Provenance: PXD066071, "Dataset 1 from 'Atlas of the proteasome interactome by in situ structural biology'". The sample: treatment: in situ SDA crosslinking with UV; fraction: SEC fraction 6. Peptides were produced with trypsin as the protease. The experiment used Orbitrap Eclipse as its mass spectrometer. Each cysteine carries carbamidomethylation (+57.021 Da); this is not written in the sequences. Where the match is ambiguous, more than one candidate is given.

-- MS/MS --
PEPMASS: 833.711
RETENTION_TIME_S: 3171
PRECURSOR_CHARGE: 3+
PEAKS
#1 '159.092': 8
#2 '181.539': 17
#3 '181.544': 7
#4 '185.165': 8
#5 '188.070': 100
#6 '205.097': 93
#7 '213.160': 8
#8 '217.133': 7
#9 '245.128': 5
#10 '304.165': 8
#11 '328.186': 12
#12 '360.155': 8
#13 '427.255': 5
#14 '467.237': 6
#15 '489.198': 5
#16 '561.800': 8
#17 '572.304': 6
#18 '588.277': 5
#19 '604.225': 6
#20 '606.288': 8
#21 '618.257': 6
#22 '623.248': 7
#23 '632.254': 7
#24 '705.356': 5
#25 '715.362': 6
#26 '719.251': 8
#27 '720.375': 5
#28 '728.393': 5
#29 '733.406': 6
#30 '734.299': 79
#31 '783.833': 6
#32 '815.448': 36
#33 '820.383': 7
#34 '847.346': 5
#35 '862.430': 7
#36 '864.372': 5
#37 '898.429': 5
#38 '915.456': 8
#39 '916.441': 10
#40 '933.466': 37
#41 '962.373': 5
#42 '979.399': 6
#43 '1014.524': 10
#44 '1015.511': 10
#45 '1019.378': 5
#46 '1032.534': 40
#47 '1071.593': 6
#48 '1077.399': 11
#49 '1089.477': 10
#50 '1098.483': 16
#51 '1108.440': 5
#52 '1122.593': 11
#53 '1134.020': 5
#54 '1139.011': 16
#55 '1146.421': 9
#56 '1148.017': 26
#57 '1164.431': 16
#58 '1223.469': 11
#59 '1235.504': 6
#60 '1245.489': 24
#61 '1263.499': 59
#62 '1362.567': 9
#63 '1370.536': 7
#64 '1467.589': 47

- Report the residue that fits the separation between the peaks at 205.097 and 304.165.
  That is a gap of 99.068, so it matches valine (V) (residue mass 99.068).

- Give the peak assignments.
  y1 +W 205.097, y2 +V 304.165, y7 864.372, y8 +D 979.399, y9 +E 1108.440, y10 +D 1223.469, y11 +F 1370.536, y12 +P 1467.589, y12²⁺ 734.299, y13²⁺ +V 783.833, b2 +VL 213.160, b3 +D 328.186, b4 +V 427.255, b7 +SNS 715.362, b8 +F 862.430, b9 +A 933.466, b10 +V 1032.534, b20²⁺ 1098.483, b21²⁺ +V 1148.017, y7-NH3 847.346, y8-NH3 962.373, b9-H2O 915.456, b9-NH3 916.441, b10-H2O 1014.524, b10-NH3 1015.511, b20-H2O²⁺ 1089.477, b21-H2O²⁺ 1139.011, a2 185.165, int. PF-CO 217.133, int. PF 245.128, int. PFD 360.155, int. PFDE 489.198, int. PFDED 604.225, int. PFDEDD 719.251, W immonium 159.092

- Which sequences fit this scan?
    VLDVSNSFAVPFDEDDKDDSVW (confident)

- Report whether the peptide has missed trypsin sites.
  1 left uncut: after K17.

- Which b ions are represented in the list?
  b2, b3, b4, b7, b8, b9, b10, b20 and b21.

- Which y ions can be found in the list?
  y1, y2, y7, y8, y9, y10, y11, y12 and y13.